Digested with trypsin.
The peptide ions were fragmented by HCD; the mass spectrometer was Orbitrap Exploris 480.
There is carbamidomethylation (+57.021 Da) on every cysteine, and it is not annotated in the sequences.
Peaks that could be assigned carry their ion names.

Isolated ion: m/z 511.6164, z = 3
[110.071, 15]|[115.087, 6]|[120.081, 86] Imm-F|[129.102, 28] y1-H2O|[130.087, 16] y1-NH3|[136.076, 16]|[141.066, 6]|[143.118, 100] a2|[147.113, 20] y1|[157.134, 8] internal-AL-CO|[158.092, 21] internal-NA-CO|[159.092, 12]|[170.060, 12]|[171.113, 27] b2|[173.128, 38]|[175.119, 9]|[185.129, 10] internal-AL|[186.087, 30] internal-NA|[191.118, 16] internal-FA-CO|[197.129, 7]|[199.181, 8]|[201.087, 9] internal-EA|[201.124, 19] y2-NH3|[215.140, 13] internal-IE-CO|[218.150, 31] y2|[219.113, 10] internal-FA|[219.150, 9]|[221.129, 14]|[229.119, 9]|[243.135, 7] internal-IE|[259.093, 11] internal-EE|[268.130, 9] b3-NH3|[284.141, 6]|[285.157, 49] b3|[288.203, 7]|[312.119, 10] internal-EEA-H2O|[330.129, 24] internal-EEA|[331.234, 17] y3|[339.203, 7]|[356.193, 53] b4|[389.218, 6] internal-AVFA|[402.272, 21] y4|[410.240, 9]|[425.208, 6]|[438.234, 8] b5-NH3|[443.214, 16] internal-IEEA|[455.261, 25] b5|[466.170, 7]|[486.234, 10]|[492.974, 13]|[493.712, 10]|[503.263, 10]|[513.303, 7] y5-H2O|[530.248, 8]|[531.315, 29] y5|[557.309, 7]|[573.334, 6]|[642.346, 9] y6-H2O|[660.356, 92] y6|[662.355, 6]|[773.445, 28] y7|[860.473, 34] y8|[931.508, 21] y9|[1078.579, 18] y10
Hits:
- AVNAVFASIEEALAK (confidence 0.99)
Formula: C69H113N17O22
Intensity explained: 77%
Cleavages seen: 13 of 14
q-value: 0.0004
Order not fixed by the main ion series: A1-V2